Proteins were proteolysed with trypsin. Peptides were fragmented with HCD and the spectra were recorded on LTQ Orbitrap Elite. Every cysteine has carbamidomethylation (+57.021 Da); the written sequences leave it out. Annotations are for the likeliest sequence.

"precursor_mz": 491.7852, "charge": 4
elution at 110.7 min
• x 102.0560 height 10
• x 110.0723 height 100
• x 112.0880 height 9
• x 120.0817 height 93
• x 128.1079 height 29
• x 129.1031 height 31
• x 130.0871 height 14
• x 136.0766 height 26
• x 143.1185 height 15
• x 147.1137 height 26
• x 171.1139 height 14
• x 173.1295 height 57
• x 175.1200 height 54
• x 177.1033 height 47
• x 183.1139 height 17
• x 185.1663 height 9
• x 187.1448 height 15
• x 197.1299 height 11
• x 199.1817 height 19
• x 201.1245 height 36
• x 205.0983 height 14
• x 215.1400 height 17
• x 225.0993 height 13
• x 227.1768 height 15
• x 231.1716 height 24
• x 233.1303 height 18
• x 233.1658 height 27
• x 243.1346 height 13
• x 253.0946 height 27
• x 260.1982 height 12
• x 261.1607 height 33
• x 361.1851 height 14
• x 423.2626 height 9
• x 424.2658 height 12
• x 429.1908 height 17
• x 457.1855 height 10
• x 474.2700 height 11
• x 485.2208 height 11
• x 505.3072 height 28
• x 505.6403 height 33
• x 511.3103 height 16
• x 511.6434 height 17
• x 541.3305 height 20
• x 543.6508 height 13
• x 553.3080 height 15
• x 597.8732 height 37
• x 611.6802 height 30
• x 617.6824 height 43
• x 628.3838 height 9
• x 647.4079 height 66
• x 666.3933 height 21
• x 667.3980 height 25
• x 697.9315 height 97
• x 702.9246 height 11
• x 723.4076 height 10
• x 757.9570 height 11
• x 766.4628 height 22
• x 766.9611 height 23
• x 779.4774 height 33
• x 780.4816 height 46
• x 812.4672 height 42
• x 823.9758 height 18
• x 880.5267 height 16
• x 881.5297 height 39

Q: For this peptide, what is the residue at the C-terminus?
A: Arginine, i.e. R.

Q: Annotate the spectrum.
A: 110.07: H immonium; 697.93: y13 2+; 120.08: F immonium; 647.41: y12 2+; 173.13: internal TV-CO; 175.12: y1; 177.10: internal GF-CO; 617.68: y17 3+; 812.47: y8; 597.87: y11 2+; 201.12: internal TV; 253.09: internal DH; 766.96: y14 2+ M+1; 766.46: y14 2+; 541.33: y10 2+; 199.18: internal IL-CO; 823.98: y15 2+; 511.64: y14 3+ M+1; 183.11: internal TV-H2O; 511.31: y14 3+; 227.18: internal IL; 143.12: a2; 171.11: b2; 361.19: y3; 205.10: internal GF; 225.10: internal DH-CO; 424.27: internal LRPG; 474.27: y4; 102.06: E immonium; 457.19: internal GFDH; 112.09: R-NH3 immonium

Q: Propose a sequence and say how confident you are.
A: LGFDHTVILRPGALLGER (99%)

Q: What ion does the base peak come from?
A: The annotation at m/z 110.0723 is H immonium, which stands for the immonium ion of histidine.

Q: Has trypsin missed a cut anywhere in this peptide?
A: Missed sites: 0.

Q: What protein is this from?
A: Protein FMP52, mitochondrial (FMP52, Q5AP65), residues 141 to 158.

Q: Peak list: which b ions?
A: b2.